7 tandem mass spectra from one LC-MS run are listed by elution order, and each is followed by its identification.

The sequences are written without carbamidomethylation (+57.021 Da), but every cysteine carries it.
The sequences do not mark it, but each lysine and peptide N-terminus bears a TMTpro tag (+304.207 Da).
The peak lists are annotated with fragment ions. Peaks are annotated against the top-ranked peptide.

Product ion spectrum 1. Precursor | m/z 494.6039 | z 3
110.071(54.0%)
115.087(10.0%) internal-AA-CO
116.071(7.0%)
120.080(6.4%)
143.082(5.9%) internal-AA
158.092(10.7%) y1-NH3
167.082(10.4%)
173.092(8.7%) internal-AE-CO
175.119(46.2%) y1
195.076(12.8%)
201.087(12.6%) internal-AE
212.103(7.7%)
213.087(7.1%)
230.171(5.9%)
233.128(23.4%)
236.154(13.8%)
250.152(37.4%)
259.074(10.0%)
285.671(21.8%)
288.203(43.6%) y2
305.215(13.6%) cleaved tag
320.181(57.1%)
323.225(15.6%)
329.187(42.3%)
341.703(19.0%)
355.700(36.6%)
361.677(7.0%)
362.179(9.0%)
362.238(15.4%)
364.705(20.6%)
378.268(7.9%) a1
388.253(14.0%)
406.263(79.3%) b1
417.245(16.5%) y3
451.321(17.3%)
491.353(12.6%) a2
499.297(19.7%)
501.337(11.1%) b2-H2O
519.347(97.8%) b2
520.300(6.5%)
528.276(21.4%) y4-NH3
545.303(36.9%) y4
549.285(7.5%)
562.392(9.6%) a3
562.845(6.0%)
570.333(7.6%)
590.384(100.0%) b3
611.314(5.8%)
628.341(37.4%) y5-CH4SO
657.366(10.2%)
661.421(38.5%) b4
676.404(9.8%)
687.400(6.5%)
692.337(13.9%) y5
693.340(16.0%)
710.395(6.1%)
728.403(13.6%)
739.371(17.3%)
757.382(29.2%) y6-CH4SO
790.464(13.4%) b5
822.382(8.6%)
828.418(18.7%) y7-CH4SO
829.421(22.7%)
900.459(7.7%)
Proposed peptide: TLAAEM(ox)QELR (confident)
Molecular formula: C56[13C]7H109N15[15N]2O21S
Species: Homo sapiens
Residues whose order the peaks leave open: none

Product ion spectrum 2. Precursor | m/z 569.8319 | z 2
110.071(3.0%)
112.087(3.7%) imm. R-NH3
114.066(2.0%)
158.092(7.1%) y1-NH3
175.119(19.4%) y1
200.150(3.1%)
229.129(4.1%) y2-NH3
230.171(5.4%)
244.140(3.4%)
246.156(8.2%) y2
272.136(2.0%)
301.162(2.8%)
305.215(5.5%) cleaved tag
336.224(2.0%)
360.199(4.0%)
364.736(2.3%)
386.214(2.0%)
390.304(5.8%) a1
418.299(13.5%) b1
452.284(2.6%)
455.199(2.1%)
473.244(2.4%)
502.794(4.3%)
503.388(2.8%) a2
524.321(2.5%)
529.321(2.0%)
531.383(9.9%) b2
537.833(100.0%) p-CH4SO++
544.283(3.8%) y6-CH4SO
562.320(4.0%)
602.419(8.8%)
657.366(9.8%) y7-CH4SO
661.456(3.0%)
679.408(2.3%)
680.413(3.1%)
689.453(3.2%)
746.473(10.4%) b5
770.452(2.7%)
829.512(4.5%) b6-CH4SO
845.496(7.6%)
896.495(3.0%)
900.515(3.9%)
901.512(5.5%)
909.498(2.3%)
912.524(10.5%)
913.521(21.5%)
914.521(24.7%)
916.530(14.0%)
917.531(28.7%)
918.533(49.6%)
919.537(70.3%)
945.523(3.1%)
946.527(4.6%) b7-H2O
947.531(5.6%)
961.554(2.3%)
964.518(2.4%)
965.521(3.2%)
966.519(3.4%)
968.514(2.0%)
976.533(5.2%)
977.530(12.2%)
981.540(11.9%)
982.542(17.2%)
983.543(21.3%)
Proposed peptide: LLGASM(ox)AR (probable)
Molecular formula: C42[13C]7H88N12[15N]2O14S
Species: Homo sapiens
Residues whose order the peaks leave open: G3-S5

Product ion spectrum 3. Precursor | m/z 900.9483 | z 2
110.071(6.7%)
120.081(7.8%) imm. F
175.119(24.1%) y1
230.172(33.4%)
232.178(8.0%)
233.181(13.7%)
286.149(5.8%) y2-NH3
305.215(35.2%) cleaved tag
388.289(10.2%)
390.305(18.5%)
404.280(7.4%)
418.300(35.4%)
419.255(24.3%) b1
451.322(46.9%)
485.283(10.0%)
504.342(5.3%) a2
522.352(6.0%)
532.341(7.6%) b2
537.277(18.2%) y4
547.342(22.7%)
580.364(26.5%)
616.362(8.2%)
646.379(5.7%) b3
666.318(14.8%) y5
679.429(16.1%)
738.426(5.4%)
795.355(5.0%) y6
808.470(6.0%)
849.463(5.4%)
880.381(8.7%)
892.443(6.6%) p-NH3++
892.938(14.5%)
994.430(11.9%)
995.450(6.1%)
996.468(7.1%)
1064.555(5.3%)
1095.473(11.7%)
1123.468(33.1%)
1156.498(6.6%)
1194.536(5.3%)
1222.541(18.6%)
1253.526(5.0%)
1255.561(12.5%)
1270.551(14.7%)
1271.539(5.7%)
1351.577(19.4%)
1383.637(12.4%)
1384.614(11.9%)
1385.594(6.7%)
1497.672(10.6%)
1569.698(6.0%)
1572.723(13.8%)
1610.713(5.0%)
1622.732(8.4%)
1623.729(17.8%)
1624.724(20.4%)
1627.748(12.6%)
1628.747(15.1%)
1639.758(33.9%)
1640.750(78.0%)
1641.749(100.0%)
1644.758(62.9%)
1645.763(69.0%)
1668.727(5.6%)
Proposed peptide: NINCSIEESFQR (probable)
Molecular formula: C69[13C]7H122N20[15N]2O26S
Species: Homo sapiens
Residues whose order the peaks leave open: C4-I6, S9-Q11

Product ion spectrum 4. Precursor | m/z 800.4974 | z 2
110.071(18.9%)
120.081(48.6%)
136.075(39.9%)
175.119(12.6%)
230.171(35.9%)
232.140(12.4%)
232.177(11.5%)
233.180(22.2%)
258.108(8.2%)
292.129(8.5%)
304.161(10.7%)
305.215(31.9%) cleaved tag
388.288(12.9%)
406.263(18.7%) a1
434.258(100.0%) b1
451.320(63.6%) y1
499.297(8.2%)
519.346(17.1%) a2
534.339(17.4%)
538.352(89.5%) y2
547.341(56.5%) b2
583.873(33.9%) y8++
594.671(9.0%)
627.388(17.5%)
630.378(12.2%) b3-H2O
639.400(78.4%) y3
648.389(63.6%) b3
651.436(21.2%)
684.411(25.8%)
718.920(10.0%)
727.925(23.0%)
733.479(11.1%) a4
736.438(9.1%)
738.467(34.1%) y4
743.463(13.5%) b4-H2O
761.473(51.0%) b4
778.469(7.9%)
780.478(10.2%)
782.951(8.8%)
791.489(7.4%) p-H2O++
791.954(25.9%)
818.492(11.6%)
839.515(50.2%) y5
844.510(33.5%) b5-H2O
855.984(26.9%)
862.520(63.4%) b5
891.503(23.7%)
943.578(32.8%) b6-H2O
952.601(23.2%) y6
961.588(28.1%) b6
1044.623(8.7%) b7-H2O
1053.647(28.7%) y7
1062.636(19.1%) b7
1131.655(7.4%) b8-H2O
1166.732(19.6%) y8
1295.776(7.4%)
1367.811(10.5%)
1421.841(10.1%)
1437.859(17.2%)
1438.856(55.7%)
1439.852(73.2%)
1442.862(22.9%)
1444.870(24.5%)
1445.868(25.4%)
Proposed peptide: EITLTVTSK (confident)
Molecular formula: C59[13C]14H128N12[15N]4O22
Species: Homo sapiens
Residues whose order the peaks leave open: none

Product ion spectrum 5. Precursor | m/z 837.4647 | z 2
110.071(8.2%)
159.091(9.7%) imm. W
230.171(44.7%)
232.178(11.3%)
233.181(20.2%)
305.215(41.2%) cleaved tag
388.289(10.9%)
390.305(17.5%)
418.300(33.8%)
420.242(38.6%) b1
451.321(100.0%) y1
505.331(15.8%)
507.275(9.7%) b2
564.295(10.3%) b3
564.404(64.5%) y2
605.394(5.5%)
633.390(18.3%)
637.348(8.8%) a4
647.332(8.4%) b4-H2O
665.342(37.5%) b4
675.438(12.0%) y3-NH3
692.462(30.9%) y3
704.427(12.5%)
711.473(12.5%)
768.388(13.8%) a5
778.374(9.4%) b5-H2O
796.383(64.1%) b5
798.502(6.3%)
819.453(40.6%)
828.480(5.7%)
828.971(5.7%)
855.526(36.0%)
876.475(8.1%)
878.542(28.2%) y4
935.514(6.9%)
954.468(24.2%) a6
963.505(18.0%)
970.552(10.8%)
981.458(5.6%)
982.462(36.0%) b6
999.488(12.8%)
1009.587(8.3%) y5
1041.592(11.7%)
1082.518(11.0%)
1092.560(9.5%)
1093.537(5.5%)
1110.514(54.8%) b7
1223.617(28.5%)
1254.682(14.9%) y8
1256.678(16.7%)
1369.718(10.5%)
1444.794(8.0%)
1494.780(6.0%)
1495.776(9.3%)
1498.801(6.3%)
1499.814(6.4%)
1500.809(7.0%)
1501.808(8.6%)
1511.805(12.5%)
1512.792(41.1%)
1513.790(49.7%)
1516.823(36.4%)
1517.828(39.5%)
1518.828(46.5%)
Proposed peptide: DSGTMWQLK (confident)
Molecular formula: C62[13C]14H122N14[15N]4O21S
Species: Homo sapiens
Residues whose order the peaks leave open: none

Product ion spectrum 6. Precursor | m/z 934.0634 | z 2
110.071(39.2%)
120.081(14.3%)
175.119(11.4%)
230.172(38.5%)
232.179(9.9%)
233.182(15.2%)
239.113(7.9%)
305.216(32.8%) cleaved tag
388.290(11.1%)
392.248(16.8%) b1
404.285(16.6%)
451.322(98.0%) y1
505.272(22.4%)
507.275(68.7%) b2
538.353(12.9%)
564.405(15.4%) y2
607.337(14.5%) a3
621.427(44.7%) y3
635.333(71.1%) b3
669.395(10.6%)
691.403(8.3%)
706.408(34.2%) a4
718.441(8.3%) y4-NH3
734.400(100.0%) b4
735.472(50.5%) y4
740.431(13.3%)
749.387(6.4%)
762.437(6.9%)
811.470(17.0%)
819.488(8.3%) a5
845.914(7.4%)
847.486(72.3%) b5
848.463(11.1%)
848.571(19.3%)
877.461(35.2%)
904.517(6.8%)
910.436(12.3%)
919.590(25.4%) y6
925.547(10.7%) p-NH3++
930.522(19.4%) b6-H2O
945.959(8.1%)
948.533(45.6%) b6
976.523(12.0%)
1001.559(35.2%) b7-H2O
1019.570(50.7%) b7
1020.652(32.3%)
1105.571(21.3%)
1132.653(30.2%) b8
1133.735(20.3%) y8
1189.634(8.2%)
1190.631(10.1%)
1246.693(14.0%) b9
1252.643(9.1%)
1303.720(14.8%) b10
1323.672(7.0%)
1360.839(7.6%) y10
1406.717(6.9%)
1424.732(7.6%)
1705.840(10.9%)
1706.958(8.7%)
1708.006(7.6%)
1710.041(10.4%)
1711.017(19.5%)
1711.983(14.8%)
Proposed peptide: SDQVITAINGIK (confident)
Molecular formula: C70[13C]14H145N17[15N]4O25
Species: Homo sapiens
Residues whose order the peaks leave open: none

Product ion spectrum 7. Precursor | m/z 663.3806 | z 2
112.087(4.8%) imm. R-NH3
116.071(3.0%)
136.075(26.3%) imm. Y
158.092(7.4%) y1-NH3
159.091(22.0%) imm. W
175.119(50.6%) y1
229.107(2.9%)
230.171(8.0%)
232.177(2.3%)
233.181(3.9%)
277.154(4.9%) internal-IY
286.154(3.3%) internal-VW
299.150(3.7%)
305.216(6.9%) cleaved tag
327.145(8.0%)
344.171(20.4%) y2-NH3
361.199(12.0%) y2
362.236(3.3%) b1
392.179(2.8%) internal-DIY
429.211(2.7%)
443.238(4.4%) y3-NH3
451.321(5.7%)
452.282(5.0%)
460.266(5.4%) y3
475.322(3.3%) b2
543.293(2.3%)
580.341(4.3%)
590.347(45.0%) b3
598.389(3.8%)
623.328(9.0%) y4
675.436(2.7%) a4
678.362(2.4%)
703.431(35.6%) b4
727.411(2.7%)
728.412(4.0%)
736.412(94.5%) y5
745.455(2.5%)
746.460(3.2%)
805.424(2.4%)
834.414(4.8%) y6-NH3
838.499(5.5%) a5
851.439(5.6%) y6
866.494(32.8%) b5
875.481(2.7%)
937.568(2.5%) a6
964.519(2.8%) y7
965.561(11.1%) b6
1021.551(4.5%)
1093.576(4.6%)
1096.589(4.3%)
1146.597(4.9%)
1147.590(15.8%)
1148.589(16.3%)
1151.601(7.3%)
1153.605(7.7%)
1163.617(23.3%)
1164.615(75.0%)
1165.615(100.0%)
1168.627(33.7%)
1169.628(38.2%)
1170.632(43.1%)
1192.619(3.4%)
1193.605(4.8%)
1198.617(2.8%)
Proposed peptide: GLDIYVWR (confident)
Molecular formula: C57[13C]7H97N13[15N]2O15
Species: Homo sapiens
Residues whose order the peaks leave open: none

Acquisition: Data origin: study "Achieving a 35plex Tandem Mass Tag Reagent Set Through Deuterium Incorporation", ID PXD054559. organism=Homo sapiens. Experimental condition: material: cells. Protein digestion was performed with trypsin. Fragmented by HCD.